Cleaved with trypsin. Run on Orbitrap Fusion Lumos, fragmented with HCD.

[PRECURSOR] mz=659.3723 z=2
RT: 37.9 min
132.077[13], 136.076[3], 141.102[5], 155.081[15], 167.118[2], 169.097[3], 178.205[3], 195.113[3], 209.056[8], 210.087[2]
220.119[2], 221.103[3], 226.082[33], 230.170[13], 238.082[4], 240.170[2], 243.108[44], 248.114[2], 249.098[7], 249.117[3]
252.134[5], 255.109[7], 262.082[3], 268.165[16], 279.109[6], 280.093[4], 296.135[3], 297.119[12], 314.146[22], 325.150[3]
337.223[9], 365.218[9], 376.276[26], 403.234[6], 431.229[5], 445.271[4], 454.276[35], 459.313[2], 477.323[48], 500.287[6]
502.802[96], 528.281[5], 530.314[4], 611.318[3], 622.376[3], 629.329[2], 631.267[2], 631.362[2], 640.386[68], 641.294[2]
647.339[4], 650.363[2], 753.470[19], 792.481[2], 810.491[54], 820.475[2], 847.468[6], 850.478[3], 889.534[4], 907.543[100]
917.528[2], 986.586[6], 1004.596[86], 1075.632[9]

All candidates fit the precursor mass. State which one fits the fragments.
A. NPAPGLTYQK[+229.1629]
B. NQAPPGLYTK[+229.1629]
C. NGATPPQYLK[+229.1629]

B. Tally of matched b and y ions: 1 for A, 12 for B and 3 for C.

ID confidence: 99%
Peak identities: 136.08 imm. Y | 141.10 int(AP-CO) | 155.08 int(PG) | 167.12 int(PP-CO) | 169.10 int(AP) | 195.11 int(PP) | 226.08 b_2-NH3 | 230.17 tag ion | 243.11 b_2 | 252.13 int(PPG) | 268.17 int(PGL) | 296.14 b_3-H2O | 297.12 b_3-NH3 | 314.15 b_3 | 365.22 int(PPGL) | 376.28 y_1 | 431.23 int(PGLY) | 445.27 y_6-H2O 2+ | 454.28 y_6 2+ | 459.31 y_2-H2O | 477.32 y_2 | 502.80 y_7 2+ | 528.28 int(PPGLY) | 622.38 y_3-H2O | 629.33 int(PPGLYT) | 640.39 y_3 | 650.36 precursor-H2O 2+ | 753.47 y_4 | 792.48 y_5-H2O | 810.49 y_5 | 889.53 y_6-H2O | 907.54 y_6 | 986.59 y_7-H2O | 1004.60 y_7 | 1075.63 y_8